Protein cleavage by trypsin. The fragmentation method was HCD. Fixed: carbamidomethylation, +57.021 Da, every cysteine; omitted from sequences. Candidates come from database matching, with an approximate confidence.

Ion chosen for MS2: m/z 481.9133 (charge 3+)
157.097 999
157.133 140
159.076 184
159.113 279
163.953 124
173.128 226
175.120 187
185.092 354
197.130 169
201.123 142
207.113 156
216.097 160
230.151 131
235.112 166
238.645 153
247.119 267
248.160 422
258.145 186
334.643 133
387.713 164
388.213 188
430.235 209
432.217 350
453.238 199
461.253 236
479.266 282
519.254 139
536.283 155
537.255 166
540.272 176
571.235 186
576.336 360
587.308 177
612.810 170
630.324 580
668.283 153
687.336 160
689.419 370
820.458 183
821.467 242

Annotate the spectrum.
248.160 (y2) | 576.336 (y5) | 689.419 (y6) | 820.458 (y7) | 479.266 (y8^2) | 536.283 (y9^2) | 630.324 (y11^2) | 185.092 (b2) | 230.151 (y2-H2O) | 157.097 (a2) | 216.097 (int. TN) | 668.283 (int. PSTNHM)

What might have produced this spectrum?
SPSTNHMITNLTK, probability 99%

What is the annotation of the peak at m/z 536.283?
The peak at m/z 536.283 comes from y9^2, that is, the last 9 residues (NHMITNLTK), charge 2+.

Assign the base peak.
m/z 157.097: a2, the first 2 residues (SP), charge 1+, minus CO.

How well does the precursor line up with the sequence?
The m/z should be 481.9135 in theory, so the error is -0.5 ppm.

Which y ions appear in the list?
y2, y5, y6, y7, y8, y9 and y11.